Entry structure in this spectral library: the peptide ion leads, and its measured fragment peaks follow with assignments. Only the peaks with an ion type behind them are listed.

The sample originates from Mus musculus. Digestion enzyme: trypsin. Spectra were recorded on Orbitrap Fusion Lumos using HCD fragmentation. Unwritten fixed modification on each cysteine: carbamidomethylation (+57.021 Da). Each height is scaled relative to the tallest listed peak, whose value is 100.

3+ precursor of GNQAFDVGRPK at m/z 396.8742
(120.081,92) F immonium;(129.102,78) y1-18;(130.086,20) y1-17;(147.113,55) y1;(155.045,26) b2-17;(172.070,24) b2;(244.165,33) y2;(278.680,28) y5^2;
(336.197,13) y6^2;(409.729,36) y7^2;(457.287,100) y4;(500.274,19) y9-18^2;(556.358,58) y5;(671.383,90) y6;(818.448,19) y7
Probability correct: 99%

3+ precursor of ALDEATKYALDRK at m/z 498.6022
(129.102,11) y1-18;(136.076,9) Y immonium;(147.113,2) y1;(157.134,59) a2;(173.092,1) AT internal;(185.128,16) b2;(217.082,4) DE-28 internal;(229.118,3) LD internal;
(230.150,6) TK internal;(245.077,10) DE internal;(300.154,4) b3;(303.214,8) y2;(316.113,8) DEA internal;(383.216,1) y6^2;(417.162,5) DEAT internal;(418.241,4) y3;
(447.265,3) y7^2;(474.925,3) y12^3;(524.299,2) y9-18^2;(531.325,8) y4;(533.307,13) y9^2;(588.821,8) y10-18^2;(597.827,19) y10^2;(602.363,15) y5;
(646.336,10) y11-18^2;(655.341,100) y11^2;(702.881,2) y12-18^2;(703.379,2) y12-18^2 13C;(711.883,16) y12^2;(747.419,1) y6-18;(748.398,2) y6-17;(765.425,29) y6;
(892.440,2) b8;(893.523,8) y7;(994.567,7) y8;(1065.606,2) y9
Probability correct: 99%